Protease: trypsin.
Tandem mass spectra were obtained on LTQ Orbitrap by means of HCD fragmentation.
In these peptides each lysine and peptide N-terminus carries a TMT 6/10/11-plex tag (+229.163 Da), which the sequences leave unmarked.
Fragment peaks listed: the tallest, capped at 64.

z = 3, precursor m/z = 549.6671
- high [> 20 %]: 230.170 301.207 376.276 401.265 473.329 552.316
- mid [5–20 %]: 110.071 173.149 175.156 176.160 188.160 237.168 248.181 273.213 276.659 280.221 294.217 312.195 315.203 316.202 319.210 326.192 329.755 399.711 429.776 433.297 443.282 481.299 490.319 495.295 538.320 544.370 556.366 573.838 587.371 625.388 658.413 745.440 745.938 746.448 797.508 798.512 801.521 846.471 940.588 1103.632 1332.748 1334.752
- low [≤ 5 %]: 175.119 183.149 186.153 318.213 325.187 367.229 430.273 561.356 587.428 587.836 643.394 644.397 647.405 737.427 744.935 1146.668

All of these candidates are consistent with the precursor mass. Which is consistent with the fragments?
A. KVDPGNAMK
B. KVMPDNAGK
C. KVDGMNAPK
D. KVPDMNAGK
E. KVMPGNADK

C, which is KVDGMNAPK.

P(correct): 0.99
Annotated peaks:
- 376.276: y1 +K
- 473.329: y2 +P
- 237.168: y2++
- 544.370: y3 +A
- 658.413: y4 +N
- 846.471: y6 +GM
- 587.428: b1 +K
- 294.217: b1++
- 801.521: b3 +VD
- 401.265: b3++
- 429.776: b4++ +G
- 495.295: b5++ +M
- 1103.632: b6 +N
- 552.316: b6++
- 587.836: b7++ +A
- 230.170: cleaved tag